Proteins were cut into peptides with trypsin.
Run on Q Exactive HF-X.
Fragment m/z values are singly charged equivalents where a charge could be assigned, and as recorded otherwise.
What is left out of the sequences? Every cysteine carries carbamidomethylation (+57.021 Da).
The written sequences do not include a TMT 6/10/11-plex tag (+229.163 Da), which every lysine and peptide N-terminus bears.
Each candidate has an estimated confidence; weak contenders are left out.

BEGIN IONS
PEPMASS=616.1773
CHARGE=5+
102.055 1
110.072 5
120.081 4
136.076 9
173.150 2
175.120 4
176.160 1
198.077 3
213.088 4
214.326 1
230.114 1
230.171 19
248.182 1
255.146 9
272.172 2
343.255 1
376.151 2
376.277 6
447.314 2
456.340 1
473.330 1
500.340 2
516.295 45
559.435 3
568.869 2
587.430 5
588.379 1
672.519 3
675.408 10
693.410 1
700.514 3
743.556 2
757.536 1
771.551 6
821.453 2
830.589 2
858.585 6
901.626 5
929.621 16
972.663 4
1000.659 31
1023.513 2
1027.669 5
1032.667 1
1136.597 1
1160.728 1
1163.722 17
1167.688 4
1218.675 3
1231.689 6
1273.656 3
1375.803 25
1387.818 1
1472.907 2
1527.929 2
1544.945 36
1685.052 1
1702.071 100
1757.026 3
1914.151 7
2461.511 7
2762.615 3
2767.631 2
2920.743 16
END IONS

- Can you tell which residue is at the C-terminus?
  K, lysine.

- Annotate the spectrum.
  y9 (1702.07), b6 (1000.66), b9 (1375.80), intact tag (230.17), b7 (1163.72), b5 (929.62), y4 (675.41), imm(Y) (136.08), y11 (1914.15), b4 (858.59), b3 (771.55), y1 (376.28), internal PSKQK (1027.67), b1 (587.43), a5 (901.63), a6 (972.66), internal PD (213.09), b2 (700.51), a1 (559.44), a2 (672.52), y2 (447.31), a3 (743.56), internal YPD (376.15), a4 (830.59), y5 (1032.67), y6 (1160.73), y9-NH3 (1685.05), internal ASA (230.11)

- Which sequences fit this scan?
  {"KLASAAYPDPSKQKPMAK": "99%"}

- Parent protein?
  Tyrosine--tRNA ligase, cytoplasmic (YARS1, P54577), residues 335 to 352.

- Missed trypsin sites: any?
  2, on the C-terminal side of K1 and K12.

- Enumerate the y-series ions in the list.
  y1, y2, y4, y5, y6, y9 and y11.

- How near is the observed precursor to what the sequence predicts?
  Compared with the calculated m/z (616.1771), the error amounts to +0.3 ppm.